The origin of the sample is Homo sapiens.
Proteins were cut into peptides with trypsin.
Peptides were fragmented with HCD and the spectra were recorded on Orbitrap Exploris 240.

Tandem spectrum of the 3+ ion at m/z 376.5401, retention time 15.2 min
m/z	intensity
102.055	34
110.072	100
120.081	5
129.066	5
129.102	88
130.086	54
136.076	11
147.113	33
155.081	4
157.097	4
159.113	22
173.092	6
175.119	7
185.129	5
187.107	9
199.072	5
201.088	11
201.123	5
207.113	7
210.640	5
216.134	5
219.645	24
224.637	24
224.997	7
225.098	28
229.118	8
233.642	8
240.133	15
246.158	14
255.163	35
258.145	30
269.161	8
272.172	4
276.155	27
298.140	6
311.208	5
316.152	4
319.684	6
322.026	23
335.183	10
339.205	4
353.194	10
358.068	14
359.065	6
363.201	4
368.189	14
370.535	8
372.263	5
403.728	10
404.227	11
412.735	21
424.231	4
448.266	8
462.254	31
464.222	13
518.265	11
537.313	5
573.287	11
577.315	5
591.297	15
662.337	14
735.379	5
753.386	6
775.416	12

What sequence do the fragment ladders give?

The precursor ion (m/z 376.5401, charge 3+) has a neutral mass of 1126.598 Da.

The y-ion series, read from the C-terminus, with a start of 19.018 (water plus a proton):
y1 147.113: +128.095 = K
y2 276.155: +129.042 = E
y 462.254: +186.099 = possibly W, or S + V (order not shown)
y 591.297: +129.043 = E
y 662.337: +71.040 = A
y 775.416: +113.079 = L/I
Gap between the last y ion and the whole peptide (MH+): 352.19 = an unassigned stretch

Starting from a proton (1.007), the b series reads from the N-terminus:
b2 225.098: +224.091 = possibly H + S (order not shown)
b3 353.194: +128.096 = K
b5 537.313: +184.119 = possibly A + L/I (order not shown)
b7 753.386: +216.073 = possibly D + T, or E + S (order not shown)
MH+ less water exceeds the last b ion by 356.21, corresponding to an unassigned stretch

The complement of y 462.254 lies 87.03 from b 753.386: S
The complement of y 276.155 lies 99.07 from b 753.386: V

From these steps alone: [224.091]KLAESVEK. L stands for leucine or isoleucine, which have the same mass.

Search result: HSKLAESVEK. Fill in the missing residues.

Gap 224.091 -> HS (224.091)
Peptide mass: 1126.598 Da (calculated).

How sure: confident
Ions assigned: 147.113 = y_1 +K; 276.155 = y_2 +E; 462.254 = y_4 +SV; 591.297 = y_5 +E; 662.337 = y_6 +A; 775.416 = y_7 +L; 225.098 = b_2 +HS; 353.194 = b_3 +K; 233.642 = b_4(2+) +L; 537.313 = b_5 +A; 269.161 = b_5(2+); 753.386 = b_7 +ES; 129.102 = y_1-18; 130.086 = y_1-17; 258.145 = y_2-18; 573.287 = y_5-18; 335.183 = b_3-18; 448.266 = b_4-18; 224.637 = b_4-18(2+); 735.379 = b_7-18; 368.189 = b_7-18(2+); 370.535 = precursor-18(3+); 159.113 = int. SV-28; 173.092 = int. AE-28; 185.129 = int. LA; 187.107 = int. SV; 201.088 = int. AE; 201.123 = int. VE-28; 216.134 = int. SK; 229.118 = int. VE; 298.140 = int. ESV-18; 316.152 = int. ESV; 102.055 = immonium E; 110.072 = immonium H